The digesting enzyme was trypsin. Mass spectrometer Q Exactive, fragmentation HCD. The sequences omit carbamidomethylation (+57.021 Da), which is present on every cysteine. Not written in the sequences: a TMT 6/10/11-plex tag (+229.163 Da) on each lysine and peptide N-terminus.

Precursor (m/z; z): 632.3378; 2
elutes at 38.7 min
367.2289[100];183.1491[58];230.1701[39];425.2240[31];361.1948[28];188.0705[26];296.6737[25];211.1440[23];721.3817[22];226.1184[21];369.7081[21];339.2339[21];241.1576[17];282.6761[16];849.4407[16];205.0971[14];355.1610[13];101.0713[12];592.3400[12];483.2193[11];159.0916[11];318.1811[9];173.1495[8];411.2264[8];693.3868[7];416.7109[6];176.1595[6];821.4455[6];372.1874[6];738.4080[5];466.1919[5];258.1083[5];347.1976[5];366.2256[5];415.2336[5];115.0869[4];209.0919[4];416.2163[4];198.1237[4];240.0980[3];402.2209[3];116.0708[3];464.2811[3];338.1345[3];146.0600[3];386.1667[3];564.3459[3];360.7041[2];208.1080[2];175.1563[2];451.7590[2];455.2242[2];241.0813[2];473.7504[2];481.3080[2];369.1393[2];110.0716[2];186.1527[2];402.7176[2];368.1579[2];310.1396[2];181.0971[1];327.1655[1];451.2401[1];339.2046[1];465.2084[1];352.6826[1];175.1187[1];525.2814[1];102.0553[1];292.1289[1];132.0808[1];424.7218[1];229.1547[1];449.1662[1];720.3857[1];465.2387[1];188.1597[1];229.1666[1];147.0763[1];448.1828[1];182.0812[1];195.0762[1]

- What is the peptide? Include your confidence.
  HPQEQPLW - 99%

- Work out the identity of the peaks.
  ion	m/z
y1	205.10
y2	318.18
y3	415.23
b1	367.23
b2	464.28
b3	592.34
b4	721.38
b4(2+)	361.19
b5	849.44
b5(2+)	425.22
b6(2+)	473.75
y4-18	525.28
b4-17(2+)	352.68
b5-18(2+)	416.22
b5-17(2+)	416.71
b6-17(2+)	465.24
a1	339.23
a3	564.35
a4	693.39
a5	821.45
PL-28 internal	183.15
PQ-28 internal	198.12
PL internal	211.14
PQ internal	226.12
QE-18 internal	240.10
QE internal	258.11
QPL internal	339.20
PQE internal	355.16
QEQ-18 internal	368.16
QEQ internal	386.17
PQEQ internal	483.22
imm(Q)	101.07
imm(E)	102.06
imm(H)	110.07
imm(W)	159.09
intact tag	230.17

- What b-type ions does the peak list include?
  b1, b2, b3, b4, b5 and b6.

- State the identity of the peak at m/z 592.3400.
  The peak at m/z 592.3400 is b3: the first 3 residues (HPQ), charge 1+.